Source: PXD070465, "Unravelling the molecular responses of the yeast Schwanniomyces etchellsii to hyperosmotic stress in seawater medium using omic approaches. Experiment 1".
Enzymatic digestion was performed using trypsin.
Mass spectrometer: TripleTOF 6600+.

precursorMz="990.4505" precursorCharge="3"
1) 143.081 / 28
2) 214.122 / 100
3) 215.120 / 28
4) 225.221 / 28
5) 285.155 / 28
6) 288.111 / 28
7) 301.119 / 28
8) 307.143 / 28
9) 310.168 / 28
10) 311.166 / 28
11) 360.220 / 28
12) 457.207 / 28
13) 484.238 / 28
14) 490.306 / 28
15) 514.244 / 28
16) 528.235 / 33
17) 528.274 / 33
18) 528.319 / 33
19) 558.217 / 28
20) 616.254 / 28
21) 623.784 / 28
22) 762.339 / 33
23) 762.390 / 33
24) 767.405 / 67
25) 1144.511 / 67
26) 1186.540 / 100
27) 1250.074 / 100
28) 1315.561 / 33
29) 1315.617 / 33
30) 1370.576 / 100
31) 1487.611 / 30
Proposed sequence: AAAAADGAGASETRGNEVPEFDDYDAISAK
How sure: 60%
Alternative assignments: other, 40%
Neutral mass: 2968.330 Da
Identified fragments:
143.081: b_2
214.122: b_3
285.155: b_4
528.235: b_7
767.405: y_7
1144.511: y_10
1250.074: y_24++